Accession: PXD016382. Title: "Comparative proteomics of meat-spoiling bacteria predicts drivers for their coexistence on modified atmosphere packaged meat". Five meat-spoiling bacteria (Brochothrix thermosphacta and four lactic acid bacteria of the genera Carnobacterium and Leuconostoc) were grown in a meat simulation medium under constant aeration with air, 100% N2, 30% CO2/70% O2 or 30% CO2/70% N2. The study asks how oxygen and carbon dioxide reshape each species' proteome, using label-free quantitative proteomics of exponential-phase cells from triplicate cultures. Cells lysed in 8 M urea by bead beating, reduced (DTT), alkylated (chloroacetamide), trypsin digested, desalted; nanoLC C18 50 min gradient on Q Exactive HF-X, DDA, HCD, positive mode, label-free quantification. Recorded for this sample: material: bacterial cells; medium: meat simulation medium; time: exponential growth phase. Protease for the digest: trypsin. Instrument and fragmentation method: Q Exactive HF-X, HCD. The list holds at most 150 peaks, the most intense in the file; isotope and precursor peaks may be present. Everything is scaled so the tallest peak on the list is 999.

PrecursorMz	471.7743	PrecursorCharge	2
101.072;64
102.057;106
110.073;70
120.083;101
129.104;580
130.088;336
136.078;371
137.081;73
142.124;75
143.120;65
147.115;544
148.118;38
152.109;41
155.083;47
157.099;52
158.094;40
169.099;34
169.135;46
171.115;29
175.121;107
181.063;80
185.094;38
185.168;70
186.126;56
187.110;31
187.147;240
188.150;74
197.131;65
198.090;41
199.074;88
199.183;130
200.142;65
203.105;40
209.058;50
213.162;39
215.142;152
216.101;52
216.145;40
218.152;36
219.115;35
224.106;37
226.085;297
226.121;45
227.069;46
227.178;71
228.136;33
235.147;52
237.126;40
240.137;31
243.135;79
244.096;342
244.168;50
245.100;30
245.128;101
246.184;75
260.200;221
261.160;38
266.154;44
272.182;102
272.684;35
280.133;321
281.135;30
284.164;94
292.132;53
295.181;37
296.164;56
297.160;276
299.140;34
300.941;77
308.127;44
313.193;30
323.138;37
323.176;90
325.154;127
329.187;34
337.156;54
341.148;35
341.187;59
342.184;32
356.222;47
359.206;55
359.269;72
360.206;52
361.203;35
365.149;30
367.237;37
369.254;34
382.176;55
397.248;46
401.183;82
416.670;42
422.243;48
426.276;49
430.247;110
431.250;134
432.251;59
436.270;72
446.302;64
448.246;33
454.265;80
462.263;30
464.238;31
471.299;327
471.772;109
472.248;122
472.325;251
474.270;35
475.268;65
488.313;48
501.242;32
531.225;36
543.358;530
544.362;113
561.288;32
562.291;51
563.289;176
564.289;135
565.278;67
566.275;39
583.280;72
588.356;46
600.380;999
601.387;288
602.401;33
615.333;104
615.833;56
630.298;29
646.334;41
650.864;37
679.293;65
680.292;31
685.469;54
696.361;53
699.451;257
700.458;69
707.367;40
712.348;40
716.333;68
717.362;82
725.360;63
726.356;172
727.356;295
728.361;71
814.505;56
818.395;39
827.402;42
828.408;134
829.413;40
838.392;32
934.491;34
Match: ENVGPSVIK - 0.99
Modifications: none
Elemental formula: C41H71N11O14
Calculated monoisotopic mass: 941.5182 Da
Matched intensity: 40%
Cleavages seen: 7 of 8
Observed mass: 941.534 Da
Residues the ladder does not order: E1-N2
Fragment annotation:
- a1, 102.057
- y1-H2O, 129.104
- y1-NH3, 130.088
- y1, 147.115
- y1 13C, 148.118
- y4-NH3²⁺, 215.142
- a2, 216.101
- b2-H2O, 226.085
- b2-NH3, 227.069
- b2, 244.096
- b2 13C, 245.100
- y2, 260.200
- int PSV-H2O, 266.154
- y5²⁺, 272.182
- y5²⁺ 13C, 272.684
- int PSV, 284.164
- b3-H2O, 325.154
- int VGPS, 341.187
- y3, 359.269
- b4-H2O, 382.176
- int PSVI, 397.248
- y4, 446.302
- precursor²⁺, 471.772
- y5, 543.358
- y5 13C, 544.362
- y6, 600.380
- y6 13C, 601.387
- y7, 699.451
- y7 13C, 700.458